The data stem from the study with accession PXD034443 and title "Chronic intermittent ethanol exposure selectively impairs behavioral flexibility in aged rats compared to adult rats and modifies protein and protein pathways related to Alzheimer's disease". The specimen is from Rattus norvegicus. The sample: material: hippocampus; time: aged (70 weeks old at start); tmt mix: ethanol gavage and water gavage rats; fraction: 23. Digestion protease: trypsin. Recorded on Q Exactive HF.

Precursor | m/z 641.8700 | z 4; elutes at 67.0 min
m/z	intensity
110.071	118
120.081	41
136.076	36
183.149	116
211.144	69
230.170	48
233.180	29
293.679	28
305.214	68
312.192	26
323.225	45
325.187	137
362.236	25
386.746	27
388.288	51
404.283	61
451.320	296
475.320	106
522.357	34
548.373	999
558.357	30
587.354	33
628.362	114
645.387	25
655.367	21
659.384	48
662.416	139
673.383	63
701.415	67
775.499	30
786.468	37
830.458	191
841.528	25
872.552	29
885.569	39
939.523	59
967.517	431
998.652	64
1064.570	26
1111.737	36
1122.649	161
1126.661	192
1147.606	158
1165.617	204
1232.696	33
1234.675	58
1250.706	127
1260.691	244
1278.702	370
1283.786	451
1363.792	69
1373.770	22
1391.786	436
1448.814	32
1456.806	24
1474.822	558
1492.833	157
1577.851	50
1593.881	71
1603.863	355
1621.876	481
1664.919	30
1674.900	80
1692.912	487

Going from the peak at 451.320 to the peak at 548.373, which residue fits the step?
The step is 97.053; proline (P) has residue mass 97.053 and matches it.

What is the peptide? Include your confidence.
[TMTpro]-VAPEEHPTLLTEAPLNPK[TMTpro] (0.99)

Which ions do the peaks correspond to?
imm H (110.071); internal PL-28 (183.149); internal PL (211.144); intact tag (305.214); internal PTL (312.192); internal PLN (325.187); b(1) (404.283); y(1) (451.320); b(2) (475.320); y(2) (548.373); y(3)-17 (645.387); internal PTLLTE (655.367); y(3) (662.416); b(4) (701.415); y(4) (775.499); b(5) (830.458); y(5) (872.552); a(6) (939.523); b(6) (967.517); b(7) (1064.570); b(8)-18 (1147.606); b(8) (1165.617); a(9) (1250.706); b(9)-18 (1260.691); b(9) (1278.702); a(10) (1363.792); b(10)-18 (1373.770); b(10) (1391.786); b(11)-18 (1474.822); b(11) (1492.833); a(12) (1593.881); b(12)-18 (1603.863); b(12) (1621.876); a(13) (1664.919); b(13)-18 (1674.900); b(13) (1692.912)

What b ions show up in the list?
b1, b2, b4, b5, b6, b7, b8, b9, b10, b11, b12 and b13.

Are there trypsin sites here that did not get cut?
Zero.

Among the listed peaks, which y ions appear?
y1, y2, y3, y4 and y5.

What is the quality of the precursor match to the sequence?
That is an error of +0.1 ppm, since the calculated m/z is 641.8699.